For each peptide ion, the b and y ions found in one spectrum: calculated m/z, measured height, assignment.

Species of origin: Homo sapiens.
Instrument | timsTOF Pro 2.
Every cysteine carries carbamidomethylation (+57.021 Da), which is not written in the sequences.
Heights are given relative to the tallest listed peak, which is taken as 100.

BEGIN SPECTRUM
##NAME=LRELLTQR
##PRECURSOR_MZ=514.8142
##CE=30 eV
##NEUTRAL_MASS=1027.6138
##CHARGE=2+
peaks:
<270.192, 48.10> (b2)
<303.178, 59.52> (y2)
<399.235, 36.65> (b3)
<404.225, 40.45> (y3)
<512.319, 54.98> (b4)
<517.309, 100.00> (y4)
<625.403, 86.28> (b5)
<630.393, 51.90> (y5)
<726.451, 39.70> (b6)
<759.436, 78.61> (y6)
<854.509, 43.51> (b7)
<915.537, 14.50> (y7)
END SPECTRUM

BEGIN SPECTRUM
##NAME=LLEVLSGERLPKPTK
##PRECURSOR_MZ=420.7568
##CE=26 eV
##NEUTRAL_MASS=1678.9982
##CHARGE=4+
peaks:
<248.160, 40.99> (y2)
<345.213, 97.02> (y3)
<455.286, 47.51> (b4)
<473.308, 51.51> (y4)
<484.798, 33.50> (y8²⁺)
<513.309, 37.99> (y9²⁺)
<556.825, 74.02> (y10²⁺)
<568.370, 24.00> (b5)
<570.361, 4.50> (y5)
<604.356, 54.98> (b11²⁺)
<613.367, 100.00> (y11²⁺)
<662.901, 41.50> (y12²⁺)
<727.422, 34.01> (y13²⁺)
<841.467, 36.01> (b8)
<997.568, 21.50> (b9)
<1025.610, 5.50> (y9)
<1112.642, 33.50> (y10)
<1225.726, 4.50> (y11)
END SPECTRUM

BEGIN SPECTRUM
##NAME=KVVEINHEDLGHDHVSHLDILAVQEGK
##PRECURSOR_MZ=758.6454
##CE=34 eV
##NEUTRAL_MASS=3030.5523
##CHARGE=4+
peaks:
<228.171, 60.45> (b2)
<280.656, 58.15> (y5²⁺)
<410.737, 58.15> (b7²⁺)
<461.235, 34.89> (y4)
<475.259, 66.65> (b8²⁺)
<532.772, 84.47> (b9²⁺)
<560.304, 36.43> (y5)
<589.314, 86.04> (b10²⁺)
<611.843, 62.01> (y11²⁺)
<617.825, 100.00> (b11²⁺)
<631.341, 61.23> (y6)
<655.359, 41.87> (y12²⁺)
<683.409, 48.07> (b6)
<686.354, 52.73> (b12²⁺)
<743.868, 65.14> (b13²⁺)
<744.425, 39.53> (y7)
<773.423, 41.87> (y14²⁺)
<820.468, 73.63> (b7)
<830.936, 63.57> (y15²⁺)
<857.509, 40.31> (y8)
<899.466, 51.95> (y16²⁺)
<905.448, 15.50> (b16²⁺)
<972.536, 20.94> (y9)
<984.518, 58.94> (y18²⁺)
<1030.519, 37.21> (b18²⁺)
<1085.620, 6.98> (y10)
<1106.553, 37.99> (y20²⁺)
<1175.083, 55.03> (y21²⁺)
<1201.117, 34.89> (b21²⁺)
<1234.643, 24.04> (b11)
END SPECTRUM

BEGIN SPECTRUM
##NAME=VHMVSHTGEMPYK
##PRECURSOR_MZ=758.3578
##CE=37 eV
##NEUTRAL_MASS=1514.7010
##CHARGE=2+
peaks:
<237.135, 61.04> (b2)
<368.175, 68.65> (b3)
<407.229, 91.50> (y3)
<554.276, 100.00> (b5)
<691.334, 66.11> (b6)
<724.333, 35.60> (y6)
<792.382, 20.34> (b7)
<825.381, 37.28> (y7)
<962.440, 61.87> (y8)
<978.446, 45.75> (b9)
<1049.472, 44.07> (y9)
<1109.487, 48.32> (b10)
<1148.541, 30.52> (y10)
<1279.581, 75.44> (y11)
END SPECTRUM

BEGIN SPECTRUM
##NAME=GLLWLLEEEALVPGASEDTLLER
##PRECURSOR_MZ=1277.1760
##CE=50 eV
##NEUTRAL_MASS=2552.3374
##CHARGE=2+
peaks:
<304.162, 31.52> (y2)
<417.246, 46.58> (y3)
<631.377, 45.21> (y5)
<696.444, 36.99> (b6)
<746.404, 38.35> (y6)
<825.487, 59.57> (b7)
<954.529, 28.08> (b8)
<962.479, 15.06> (y8)
<1033.516, 34.94> (y9)
<1083.572, 25.34> (b9)
<1154.609, 29.44> (b10)
<1187.590, 100.00> (y11)
<1267.693, 25.34> (b11)
<1286.659, 62.30> (y12)
<1366.762, 47.95> (b12)
<1399.743, 26.03> (y13)
<1470.780, 30.13> (y14)
END SPECTRUM

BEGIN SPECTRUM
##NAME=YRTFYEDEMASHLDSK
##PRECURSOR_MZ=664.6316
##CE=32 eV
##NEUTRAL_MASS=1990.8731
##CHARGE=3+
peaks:
<234.145, 80.66> (y2)
<300.161, 92.72> (y5²⁺)
<366.179, 57.28> (b5²⁺)
<421.219, 46.78> (b3)
<430.701, 40.33> (b6²⁺)
<462.256, 74.17> (y4)
<488.214, 61.28> (b7²⁺)
<509.237, 58.89> (y9²⁺)
<552.735, 100.00> (b8²⁺)
<566.751, 92.72> (y10²⁺)
<568.288, 70.17> (b4)
<599.315, 45.97> (y5)
<653.774, 57.28> (b10²⁺)
<686.347, 43.55> (y6)
<731.351, 54.05> (b5)
<757.384, 8.87> (y7)
<765.820, 63.72> (b12²⁺)
<822.362, 52.44> (b13²⁺)
<860.394, 33.86> (b6)
<879.875, 58.06> (b14²⁺)
<888.424, 54.05> (y8)
<914.912, 98.39> (y15²⁺)
<923.391, 37.92> (b15²⁺)
<975.421, 70.95> (b7)
<1017.467, 25.00> (y9)
<1104.463, 24.19> (b8)
<1235.504, 42.75> (b9)
<1261.536, 24.19> (y11)
<1306.541, 30.64> (b10)
END SPECTRUM

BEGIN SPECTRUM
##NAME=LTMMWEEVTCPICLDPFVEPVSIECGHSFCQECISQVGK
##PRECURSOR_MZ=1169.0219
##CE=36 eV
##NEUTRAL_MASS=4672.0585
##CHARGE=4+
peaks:
<346.180, 88.93> (b3)
<477.220, 57.30> (b4)
<518.293, 53.00> (y5)
<524.758, 86.34> (y9²⁺)
<663.299, 33.33> (b5)
<791.408, 47.88> (y7)
<792.342, 61.54> (b6)
<921.384, 43.61> (b7)
<963.401, 57.30> (y16²⁺)
<1020.453, 82.92> (b8)
<1063.459, 83.75> (y18²⁺)
<1112.993, 49.59> (y19²⁺)
<1121.501, 69.26> (b9)
<1161.519, 48.73> (y20²⁺)
<1208.540, 43.61> (y10)
<1226.041, 100.00> (y21²⁺)
<1275.575, 63.25> (y22²⁺)
<1281.531, 86.34> (b10)
<1378.584, 20.51> (b11)
<1397.635, 85.51> (y24²⁺)
<1455.149, 47.02> (y25²⁺)
<1491.668, 35.04> (b12)
<1511.691, 51.29> (y26²⁺)
<1651.699, 53.00> (b13)
END SPECTRUM

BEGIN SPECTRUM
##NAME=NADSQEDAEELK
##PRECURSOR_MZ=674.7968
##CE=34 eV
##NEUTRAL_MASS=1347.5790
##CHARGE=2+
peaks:
<301.114, 94.09> (b3)
<388.146, 41.48> (b4)
<389.239, 100.00> (y3)
<518.282, 53.32> (y4)
<589.319, 37.77> (y5)
<704.346, 91.11> (y6)
<833.389, 65.92> (y7)
<961.447, 48.88> (y8)
<1048.479, 86.67> (y9)
<1163.506, 39.26> (y10)
<1202.481, 14.82> (b11)
<1234.543, 40.75> (y11)
END SPECTRUM

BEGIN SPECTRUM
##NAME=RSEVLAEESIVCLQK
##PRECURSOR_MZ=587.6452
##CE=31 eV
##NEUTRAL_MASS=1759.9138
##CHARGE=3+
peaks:
<275.171, 9.79> (y2)
<373.183, 43.53> (b3)
<388.255, 37.28> (y3)
<457.733, 16.87> (b8²⁺)
<472.251, 51.03> (b4)
<501.249, 12.50> (b9²⁺)
<548.286, 72.51> (y4)
<585.336, 49.17> (b5)
<607.325, 16.25> (b11²⁺)
<647.354, 100.00> (y5)
<656.373, 63.77> (b6)
<760.439, 27.71> (y6)
<785.415, 31.47> (b7)
<847.471, 25.83> (y7)
<914.458, 6.25> (b8)
<976.513, 15.00> (y8)
<1001.490, 16.87> (b9)
<1105.556, 23.33> (y9)
<1114.574, 10.21> (b10)
<1176.593, 13.12> (y10)
<1213.642, 9.38> (b11)
END SPECTRUM